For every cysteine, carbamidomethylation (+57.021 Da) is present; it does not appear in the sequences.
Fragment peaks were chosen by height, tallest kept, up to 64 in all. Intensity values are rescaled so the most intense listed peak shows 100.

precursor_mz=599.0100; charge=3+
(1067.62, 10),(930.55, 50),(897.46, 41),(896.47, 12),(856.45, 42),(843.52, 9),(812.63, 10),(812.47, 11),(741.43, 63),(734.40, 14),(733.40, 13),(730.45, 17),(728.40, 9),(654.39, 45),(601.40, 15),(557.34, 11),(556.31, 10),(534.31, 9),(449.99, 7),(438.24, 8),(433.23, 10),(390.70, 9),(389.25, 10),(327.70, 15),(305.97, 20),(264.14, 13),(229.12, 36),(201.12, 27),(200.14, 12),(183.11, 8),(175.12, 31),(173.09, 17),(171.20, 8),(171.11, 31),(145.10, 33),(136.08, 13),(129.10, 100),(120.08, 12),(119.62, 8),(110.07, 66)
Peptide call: TAKEQGIHSLEVLITR
Assignment confidence: 99%
PTMs: none
Calculated mass: 1793.9999 Da
Matched intensity: 32%
Bonds covered: 8 of 15
Neutral mass: 1794.008 Da
Order taken from the database: T1-A2, K3-I7, V12-L13, I14-T15
Peak annotations: 175.12 (y_1 +R), 389.25 (y_3 +IT), 601.40 (y_5 +VL), 730.45 (y_6 +E), 843.52 (y_7 +L), 930.55 (y_8 +S), 1067.62 (y_9 +H), 534.31 (y_9++), 173.09 (b_2 +TA), 728.40 (b_7), 433.23 (b_8++ +H), 145.10 (a_2), 110.07 (imm(H))
Apparently also in the isolation window: LDIDSPPITAR, charge 2, m/z 599.33; its peaks: 229.12 (b_2), 557.34 (y_5), 654.39 (y_6), 741.43 (y_7), 856.45 (y_8)

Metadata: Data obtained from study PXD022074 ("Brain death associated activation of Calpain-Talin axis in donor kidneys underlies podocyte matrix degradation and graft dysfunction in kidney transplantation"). Source organism: Homo sapiens. Digested with trypsin. Data acquired on Q Exactive HF.